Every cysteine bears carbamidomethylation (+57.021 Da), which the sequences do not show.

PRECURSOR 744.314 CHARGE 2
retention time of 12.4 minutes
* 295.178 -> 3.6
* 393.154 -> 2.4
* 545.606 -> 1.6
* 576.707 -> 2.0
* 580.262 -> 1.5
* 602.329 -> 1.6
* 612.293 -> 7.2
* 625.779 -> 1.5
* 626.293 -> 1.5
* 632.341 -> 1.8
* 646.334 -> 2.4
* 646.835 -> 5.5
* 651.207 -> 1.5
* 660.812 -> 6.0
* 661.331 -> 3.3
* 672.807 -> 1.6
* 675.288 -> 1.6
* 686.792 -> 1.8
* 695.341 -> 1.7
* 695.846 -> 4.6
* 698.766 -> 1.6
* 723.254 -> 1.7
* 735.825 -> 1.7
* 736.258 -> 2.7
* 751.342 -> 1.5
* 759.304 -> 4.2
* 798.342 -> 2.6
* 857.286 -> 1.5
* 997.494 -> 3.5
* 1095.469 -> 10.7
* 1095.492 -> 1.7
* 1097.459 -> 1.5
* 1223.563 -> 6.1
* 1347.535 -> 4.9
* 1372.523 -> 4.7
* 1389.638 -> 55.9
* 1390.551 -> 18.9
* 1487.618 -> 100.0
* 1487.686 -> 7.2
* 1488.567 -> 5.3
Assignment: S[+79.9663]PKPAES[+79.9663]PQSATK
Conf.: 90%
Modified residues: phosphorylation on S1 and phosphorylation on S7; Monoisotopic mass: 1486.6106 Da; Intensity explained: 51%; Organism: Homo sapiens
Marked peaks: 295.178 b3-H3PO4 | 393.154 b3 | 576.707 b10-NH3++ | 612.293 y11++ | 660.812 y12++ | 759.304 b7-H3PO4 | 798.342 y7 | 857.286 b7 | 997.494 y10-H3PO4 | 1095.469 y10 | 1223.563 y11 | 1487.618 precursor

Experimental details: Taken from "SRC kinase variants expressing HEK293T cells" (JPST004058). Sampled organism(s): Homo sapiens. Cleaved with trypsin.